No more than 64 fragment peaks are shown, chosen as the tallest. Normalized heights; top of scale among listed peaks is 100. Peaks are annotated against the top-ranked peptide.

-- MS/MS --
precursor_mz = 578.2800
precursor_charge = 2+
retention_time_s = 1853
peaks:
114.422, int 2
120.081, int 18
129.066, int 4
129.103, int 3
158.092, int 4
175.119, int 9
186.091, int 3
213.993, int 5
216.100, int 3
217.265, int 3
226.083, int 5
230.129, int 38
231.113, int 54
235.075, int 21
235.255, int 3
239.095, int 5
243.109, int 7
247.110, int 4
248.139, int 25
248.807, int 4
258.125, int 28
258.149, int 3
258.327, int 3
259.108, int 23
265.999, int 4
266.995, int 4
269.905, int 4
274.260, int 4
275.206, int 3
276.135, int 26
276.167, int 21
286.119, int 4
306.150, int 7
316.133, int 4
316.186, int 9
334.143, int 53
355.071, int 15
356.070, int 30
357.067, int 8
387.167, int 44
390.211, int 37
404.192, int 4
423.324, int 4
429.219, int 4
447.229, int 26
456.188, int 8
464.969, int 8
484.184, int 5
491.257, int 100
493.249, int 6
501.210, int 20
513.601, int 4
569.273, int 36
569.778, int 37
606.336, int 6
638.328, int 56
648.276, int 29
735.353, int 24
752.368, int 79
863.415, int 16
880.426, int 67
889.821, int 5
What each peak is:
y1 +R 175.119
y2 +T 276.167
y3 +N 390.211
y4 +T 491.257
y5 +F 638.328
y6 +N 752.368
y7 +Q 880.426
b2 +QF 276.135
b3 +Q 404.192
y1-NH3 158.092
b2-H2O 258.125
b2-NH3 259.108
b3-NH3 387.167
b4-NH3 501.210
b5-NH3 648.276
a2 248.139
prec-H2O++ 569.273
int TN 216.100
int QN 243.109
F immonium 120.081
prec-H2O++ isotope 569.778
Top hit: QFQNFTNTR (prob. 0.99)
Chemical formula: C50H74N16O16
Error: -1.2 ppm
Protein: Pre-rRNA-processing protein TSR1 homolog (TSR1, Q2NL82)
Location: 529-537
Taxon: Homo sapiens

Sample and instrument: Material from Homo sapiens was analysed. Acquired with HCD fragmentation.